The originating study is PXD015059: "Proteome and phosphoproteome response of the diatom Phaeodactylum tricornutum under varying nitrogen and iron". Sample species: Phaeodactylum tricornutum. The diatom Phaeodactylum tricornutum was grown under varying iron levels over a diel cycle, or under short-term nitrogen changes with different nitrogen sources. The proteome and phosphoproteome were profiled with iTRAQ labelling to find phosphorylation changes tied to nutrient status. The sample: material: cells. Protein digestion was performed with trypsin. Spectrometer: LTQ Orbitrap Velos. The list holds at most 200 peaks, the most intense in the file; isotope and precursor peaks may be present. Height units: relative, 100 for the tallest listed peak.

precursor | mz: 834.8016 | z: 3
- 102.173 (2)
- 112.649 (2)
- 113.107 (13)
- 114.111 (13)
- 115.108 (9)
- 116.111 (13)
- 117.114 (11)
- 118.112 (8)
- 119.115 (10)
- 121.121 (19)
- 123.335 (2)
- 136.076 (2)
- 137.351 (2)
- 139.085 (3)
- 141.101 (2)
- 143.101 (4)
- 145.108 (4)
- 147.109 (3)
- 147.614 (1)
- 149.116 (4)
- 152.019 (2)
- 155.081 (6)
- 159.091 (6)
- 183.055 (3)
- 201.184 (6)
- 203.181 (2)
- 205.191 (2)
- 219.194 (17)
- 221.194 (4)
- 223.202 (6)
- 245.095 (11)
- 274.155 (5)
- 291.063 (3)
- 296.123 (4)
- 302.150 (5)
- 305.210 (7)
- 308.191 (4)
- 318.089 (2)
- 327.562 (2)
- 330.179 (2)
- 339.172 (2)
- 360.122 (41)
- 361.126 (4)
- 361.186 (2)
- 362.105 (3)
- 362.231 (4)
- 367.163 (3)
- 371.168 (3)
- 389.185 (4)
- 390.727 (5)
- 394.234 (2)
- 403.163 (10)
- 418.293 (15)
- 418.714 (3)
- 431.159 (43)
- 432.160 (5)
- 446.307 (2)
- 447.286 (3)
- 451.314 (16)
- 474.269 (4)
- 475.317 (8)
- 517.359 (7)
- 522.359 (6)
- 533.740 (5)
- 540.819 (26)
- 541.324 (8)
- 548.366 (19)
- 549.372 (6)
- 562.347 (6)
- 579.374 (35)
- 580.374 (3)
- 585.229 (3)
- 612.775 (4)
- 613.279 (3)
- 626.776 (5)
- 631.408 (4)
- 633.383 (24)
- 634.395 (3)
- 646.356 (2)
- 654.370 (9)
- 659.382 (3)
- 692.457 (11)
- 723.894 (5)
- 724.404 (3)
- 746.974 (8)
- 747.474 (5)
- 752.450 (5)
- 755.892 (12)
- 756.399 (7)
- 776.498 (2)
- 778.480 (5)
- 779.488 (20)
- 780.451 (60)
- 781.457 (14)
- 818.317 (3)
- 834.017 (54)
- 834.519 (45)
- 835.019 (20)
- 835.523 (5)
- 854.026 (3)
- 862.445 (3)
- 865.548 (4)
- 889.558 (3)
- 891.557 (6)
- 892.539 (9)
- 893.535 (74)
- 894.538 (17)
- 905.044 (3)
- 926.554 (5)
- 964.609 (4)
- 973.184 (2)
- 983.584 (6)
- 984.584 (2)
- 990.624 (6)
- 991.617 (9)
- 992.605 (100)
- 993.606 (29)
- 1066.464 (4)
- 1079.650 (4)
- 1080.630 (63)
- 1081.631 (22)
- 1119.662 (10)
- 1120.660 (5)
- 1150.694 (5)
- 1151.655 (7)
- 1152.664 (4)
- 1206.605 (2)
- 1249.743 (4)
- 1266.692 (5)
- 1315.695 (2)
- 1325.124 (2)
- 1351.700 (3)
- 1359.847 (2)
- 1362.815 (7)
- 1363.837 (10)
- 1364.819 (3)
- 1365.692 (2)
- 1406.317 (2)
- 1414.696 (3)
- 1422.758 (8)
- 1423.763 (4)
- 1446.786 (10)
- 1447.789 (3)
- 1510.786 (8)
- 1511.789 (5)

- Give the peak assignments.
  451.314: y1; 522.359: y2; 579.374: y3; 692.457: y4; 779.488: y5; 926.554: y6; 983.584: y7; 1080.630: y8; 540.819: y8++; 1151.655: y9; 1266.692: y10; 1510.786: y12; 755.892: y12++; 362.231: b1; 475.317: b2; 562.347: b3; 633.383: b4; 780.451: b5; 893.535: b6; 992.605: b7; 1351.700: b10; 1422.758: b11; 1446.786: y12-CH4SO; 723.894: y12-CH4SO++; 964.609: a7; 155.081: internal PG; 245.095: internal PM(+15.99); 302.150: internal PGF; 360.122: internal PM(+15.99)D; 431.159: internal PM(+15.99)DA; 585.229: internal PM(+15.99)DAPG; 305.210: tag ion; 113.107: reporter; 114.111: reporter; 115.108: reporter; 116.111: reporter; 117.114: reporter; 118.112: reporter; 119.115: reporter; 121.121: reporter; 361.126: internal PM(+15.99)D iso1; 432.160: internal PM(+15.99)DA iso1; 541.324: y8++ iso1; 580.374: y3 iso1; 756.399: y12++ iso1; 781.457: b5 iso1; 894.538: b6 iso1; 984.584: y7 iso1; 993.606: b7 iso1; 1081.631: y8 iso1; 1152.664: y9 iso1; 1423.763: b11 iso1; 1447.789: y12-CH4SO iso1; 1511.789: y12 iso1

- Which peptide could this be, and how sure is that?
  (+304.21)-GISAFIVPM(+15.99)DAPGFSLGAK(+304.21), near certain

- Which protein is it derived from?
  Short-chain specific acyl-CoA dehydrogenase, mitochondrial (ACD1, B5Y5R5), residues 231 to 249.

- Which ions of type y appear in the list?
  y1, y2, y3, y4, y5, y6, y7, y8, y9, y10 and y12.